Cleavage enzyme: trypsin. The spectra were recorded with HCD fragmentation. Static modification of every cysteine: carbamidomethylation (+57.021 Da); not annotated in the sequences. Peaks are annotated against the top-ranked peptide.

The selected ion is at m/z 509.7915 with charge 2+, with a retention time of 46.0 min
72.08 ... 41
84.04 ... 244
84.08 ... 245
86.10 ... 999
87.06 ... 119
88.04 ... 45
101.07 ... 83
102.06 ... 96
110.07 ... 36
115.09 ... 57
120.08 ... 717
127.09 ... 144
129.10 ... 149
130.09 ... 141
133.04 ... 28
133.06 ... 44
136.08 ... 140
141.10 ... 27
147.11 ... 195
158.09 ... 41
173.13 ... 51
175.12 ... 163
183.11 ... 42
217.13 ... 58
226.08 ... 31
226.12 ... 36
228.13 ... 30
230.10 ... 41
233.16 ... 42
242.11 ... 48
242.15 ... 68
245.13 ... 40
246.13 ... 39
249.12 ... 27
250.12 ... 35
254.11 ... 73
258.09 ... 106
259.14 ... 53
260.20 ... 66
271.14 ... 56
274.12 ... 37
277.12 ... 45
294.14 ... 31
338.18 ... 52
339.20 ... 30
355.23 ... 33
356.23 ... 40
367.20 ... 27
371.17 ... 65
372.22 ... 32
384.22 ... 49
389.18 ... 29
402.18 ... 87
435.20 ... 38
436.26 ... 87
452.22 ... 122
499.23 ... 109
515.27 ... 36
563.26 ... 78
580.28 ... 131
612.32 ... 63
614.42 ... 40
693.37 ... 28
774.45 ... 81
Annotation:
- immonium Q-NH3, 84.04
- immonium K-NH3, 84.08
- immonium L/I, 86.10
- immonium Q, 101.07
- immonium F, 120.08
- y1-H2O, 129.10
- y1-NH3, 130.09
- immonium C(cam), 133.04
- y1, 147.11
- a2, 217.13
- b2, 245.13
- y2, 260.20
- int. IQI, 355.23
- int. PCI, 371.17
- int. CIQ, 402.18
- y7²⁺, 436.26
- int. PCIQ, 499.23
- int. CIQI, 515.27
- int. PCIQI, 612.32
- y5, 614.42
- y6, 774.45
Ranked matches:
* FPCIQIIK - 99%
Mods: only the fixed ones
Calculated mass: 1017.5681 Da
Error: +0.3 ppm
Explained intensity: 59%
Bond coverage: 5 of 7
Measured neutral mass: 1017.568 Da